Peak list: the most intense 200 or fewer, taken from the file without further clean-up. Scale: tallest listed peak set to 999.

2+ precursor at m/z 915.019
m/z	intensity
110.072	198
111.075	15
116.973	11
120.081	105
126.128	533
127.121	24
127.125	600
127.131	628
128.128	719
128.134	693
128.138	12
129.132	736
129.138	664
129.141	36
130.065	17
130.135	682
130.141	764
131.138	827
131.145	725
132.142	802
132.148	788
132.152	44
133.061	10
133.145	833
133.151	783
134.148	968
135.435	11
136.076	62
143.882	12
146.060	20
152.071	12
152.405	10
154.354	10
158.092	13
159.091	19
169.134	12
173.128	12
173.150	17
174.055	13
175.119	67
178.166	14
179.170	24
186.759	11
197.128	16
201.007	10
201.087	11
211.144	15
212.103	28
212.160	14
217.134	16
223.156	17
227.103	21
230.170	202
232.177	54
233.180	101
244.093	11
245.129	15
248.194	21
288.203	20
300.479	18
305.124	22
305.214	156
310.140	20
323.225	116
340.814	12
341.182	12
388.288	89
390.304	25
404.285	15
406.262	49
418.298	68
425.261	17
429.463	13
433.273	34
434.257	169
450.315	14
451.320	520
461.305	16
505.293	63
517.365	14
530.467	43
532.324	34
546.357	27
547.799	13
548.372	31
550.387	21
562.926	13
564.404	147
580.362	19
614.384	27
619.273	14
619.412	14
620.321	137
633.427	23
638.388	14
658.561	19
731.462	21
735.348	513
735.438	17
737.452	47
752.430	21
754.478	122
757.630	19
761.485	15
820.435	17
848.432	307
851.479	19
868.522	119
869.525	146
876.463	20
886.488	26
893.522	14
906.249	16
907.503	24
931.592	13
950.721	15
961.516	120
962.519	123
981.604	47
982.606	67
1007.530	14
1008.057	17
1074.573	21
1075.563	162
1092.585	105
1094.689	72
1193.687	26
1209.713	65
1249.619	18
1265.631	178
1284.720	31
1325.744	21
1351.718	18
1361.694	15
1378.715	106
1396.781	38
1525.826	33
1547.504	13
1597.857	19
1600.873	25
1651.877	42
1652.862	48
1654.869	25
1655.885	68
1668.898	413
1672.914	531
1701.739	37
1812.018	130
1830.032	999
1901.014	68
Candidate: [TMTpro]-EADDIINW[Trp->Kynurenin]LK[TMTpro], strong
Molecular formula: C70[13C]14H135N15[15N]4O25 | Calculated mass: 1828.0228 Da | Explained intensity: 74% | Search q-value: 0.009 | Species: Python bivittatus | Observed mass: 1828.023 Da
Fragment annotation:
reporter ion	126.128
reporter ion	127.121
reporter ion	127.125
reporter ion	127.131
reporter ion	128.128
reporter ion	128.134
reporter ion	128.138
reporter ion	129.132
reporter ion	129.138
reporter ion	129.141
reporter ion	130.135
reporter ion	130.141
reporter ion	131.138
reporter ion	131.145
reporter ion	132.142
reporter ion	132.148
reporter ion	132.152
reporter ion	133.145
reporter ion	133.151
reporter ion	134.148
imm W	159.091
tag ion	305.214
a1	406.262
b1	434.257
y1	451.320
b2	505.293
y2	564.404
b3	620.321
b4	735.348
y3-17	737.452
y3	754.478
a5	820.435
b5	848.432
y4	868.522
b6	961.516
b6+i	962.519
y5	981.604
b7	1075.563
y6	1094.689
y7	1209.713
b8	1265.631
b9-17	1361.694
b9	1378.715

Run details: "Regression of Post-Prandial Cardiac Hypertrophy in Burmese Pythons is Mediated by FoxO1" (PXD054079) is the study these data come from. In terms of species, the sample is from Python bivittatus. Recorded for this sample: material: heart ventricle tissue; mixed: pooled feeding timepoints (TMT multiplex). Enzyme: trypsin. The mass spectrometer used for acquisition was Q Exactive HF-X. Note that fragments of known charge are reported as if singly charged.